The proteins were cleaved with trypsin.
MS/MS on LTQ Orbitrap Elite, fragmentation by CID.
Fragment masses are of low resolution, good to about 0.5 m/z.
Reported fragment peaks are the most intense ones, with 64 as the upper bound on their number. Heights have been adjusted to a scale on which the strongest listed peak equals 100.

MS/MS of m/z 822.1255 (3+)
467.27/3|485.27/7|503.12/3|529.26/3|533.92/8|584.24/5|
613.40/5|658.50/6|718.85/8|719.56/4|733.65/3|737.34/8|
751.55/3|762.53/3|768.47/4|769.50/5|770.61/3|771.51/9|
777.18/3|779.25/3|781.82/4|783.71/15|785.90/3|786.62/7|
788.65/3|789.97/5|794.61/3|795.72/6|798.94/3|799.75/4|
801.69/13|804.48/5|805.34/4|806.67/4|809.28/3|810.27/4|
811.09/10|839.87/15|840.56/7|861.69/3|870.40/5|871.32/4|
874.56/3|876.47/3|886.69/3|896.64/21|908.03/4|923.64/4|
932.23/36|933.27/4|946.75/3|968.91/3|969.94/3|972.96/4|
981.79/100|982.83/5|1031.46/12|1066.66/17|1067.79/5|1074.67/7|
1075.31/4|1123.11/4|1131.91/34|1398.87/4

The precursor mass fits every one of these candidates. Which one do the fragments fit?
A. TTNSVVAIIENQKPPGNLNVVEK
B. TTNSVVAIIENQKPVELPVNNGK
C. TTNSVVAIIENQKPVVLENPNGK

(C)

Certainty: very strong
Annotated peaks:
y5	529.26
y10++	533.92
y6	658.50
y13++	718.85
b8-NH3	769.50
y7	771.51
y14++	783.71
b8	786.62
y15++	839.87
y16++	896.64
y17++	932.23
b18++	968.91
y18++	981.79
y19++	1031.46
y10	1066.66
y10 isotope	1067.79
y21++	1131.91
b13	1398.87